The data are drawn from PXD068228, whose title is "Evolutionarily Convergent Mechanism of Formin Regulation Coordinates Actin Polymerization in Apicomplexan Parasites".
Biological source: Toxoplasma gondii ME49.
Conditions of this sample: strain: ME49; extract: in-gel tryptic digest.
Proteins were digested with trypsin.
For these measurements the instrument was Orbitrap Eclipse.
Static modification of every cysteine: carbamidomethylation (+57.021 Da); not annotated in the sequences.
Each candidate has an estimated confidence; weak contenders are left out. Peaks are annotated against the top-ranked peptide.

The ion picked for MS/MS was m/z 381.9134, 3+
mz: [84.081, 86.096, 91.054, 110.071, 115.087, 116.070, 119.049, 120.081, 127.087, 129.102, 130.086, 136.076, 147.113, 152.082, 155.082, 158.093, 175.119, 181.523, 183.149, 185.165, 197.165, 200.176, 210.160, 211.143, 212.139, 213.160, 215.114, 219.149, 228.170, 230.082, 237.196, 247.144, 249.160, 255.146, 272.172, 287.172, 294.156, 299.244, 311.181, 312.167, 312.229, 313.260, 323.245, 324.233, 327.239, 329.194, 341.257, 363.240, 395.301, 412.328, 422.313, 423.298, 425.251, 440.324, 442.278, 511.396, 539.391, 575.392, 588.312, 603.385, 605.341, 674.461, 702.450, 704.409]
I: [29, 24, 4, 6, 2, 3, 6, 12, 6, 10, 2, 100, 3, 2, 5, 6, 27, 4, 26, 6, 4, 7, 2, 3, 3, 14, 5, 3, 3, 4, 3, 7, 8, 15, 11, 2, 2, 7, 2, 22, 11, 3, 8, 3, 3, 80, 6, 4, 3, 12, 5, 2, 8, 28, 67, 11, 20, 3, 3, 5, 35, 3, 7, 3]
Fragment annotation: y1 +R (175.119) | y2 +P (272.172) | y3 +G (329.194) | y4 +L (442.278) | y5 +Y (605.341) | y6 +V (704.409) | b2 +KV (228.170) | b3 +L (341.257) | b4 +V (440.324) | b5 +V (539.391) | b6 +Y (702.450) | y1-NH3 (158.093) | y2-NH3 (255.146) | y3-H2O (311.181) | y3-NH3 (312.167) | y4-NH3 (425.251) | y5-NH3 (588.312) | b2-H2O (210.160) | b2-NH3 (211.143) | b3-H2O (323.245) | b4-H2O (422.313) | b4-NH3 (423.298) | a2 (200.176) | a3 (313.260) | a4 (412.328) | a5 (511.396) | a6 (674.461) | internal GP-CO (127.087) | internal GP (155.082) | internal VL-CO (185.165) | internal VL (213.160) | internal VLV (312.229) | imm(K-NH3) (84.081) | imm(L/I) (86.096) | imm(Y) (136.076)
Shortlist:
1. KVLVVYLGPR, 99%
Molecular formula: C55H94N14O12
Calculated monoisotopic mass: 1142.7176 Da
Precursor error: +0.7 ppm
Bond coverage: 8 of 9
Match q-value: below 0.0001
Species: Toxoplasma gondii
Neutral mass: 1142.718 Da